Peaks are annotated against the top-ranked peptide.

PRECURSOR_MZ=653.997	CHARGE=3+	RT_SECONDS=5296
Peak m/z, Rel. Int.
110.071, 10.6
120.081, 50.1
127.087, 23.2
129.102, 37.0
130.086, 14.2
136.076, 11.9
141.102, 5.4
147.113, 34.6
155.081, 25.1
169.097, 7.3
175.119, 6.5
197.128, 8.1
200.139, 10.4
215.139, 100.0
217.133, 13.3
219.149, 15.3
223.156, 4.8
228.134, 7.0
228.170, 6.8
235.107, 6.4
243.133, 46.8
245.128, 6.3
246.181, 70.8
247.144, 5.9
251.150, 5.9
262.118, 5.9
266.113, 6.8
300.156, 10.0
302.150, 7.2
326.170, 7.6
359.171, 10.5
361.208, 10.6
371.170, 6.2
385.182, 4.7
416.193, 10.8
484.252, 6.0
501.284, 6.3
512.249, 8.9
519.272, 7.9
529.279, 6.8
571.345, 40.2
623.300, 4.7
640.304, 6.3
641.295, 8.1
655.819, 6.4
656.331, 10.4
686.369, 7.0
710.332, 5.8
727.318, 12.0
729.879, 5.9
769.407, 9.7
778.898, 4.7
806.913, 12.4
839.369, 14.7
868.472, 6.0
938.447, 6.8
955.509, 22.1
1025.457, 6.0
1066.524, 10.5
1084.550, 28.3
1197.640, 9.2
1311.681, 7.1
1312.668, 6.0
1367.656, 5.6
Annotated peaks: {"120.081": "F immonium", "127.087": "internal-GP-CO", "129.102": "y1-H2O", "130.086": "y1-NH3", "147.113": "y1", "155.081": "internal-GP", "200.139": "internal-NI-CO", "215.139": "a2", "217.133": "internal-PF-CO", "228.134": "internal-NI", "228.170": "y2-H2O", "243.133": "b2", "245.128": "internal-PF", "246.181": "y2", "262.118": "internal-FN", "300.156": "b3", "302.150": "internal-GPF", "326.170": "internal-DPI", "359.171": "internal-PFN", "361.208": "y3", "416.193": "internal-GPFN", "571.345": "y5", "640.304": "b6-H2O", "641.295": "b6-NH3", "686.369": "y6"}
Possible sequences: {"LEGPFNIESVM(+57.02)DPIDVK": "speculative, 25%", "LEGPFNIE(+57.02)SVMDPIDVK": "speculative, 5%"}
The fragments leave the site open.
Precursor neutral mass: 1958.969 Da

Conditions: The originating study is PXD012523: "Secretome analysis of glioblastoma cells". Biological source: Homo sapiens. The study asks which proteins glioblastoma cells secrete under hypoxia in a PERK-dependent way. Conditioned serum-free media from LN308 cells were collected after 72 h under hypoxia or normoxia, with or without the PERK inhibitor GSK2606414, and analysed by label-free shotgun proteomics. The sample: strain: LN308 glioblastoma cell line; material: conditioned medium (secretome); medium: serum-free DMEM; extract: ethanol-precipitated proteins, tryptic digest. Proteins were digested with trypsin. The fragmentation method was HCD, and the measurements were made on Q Exactive.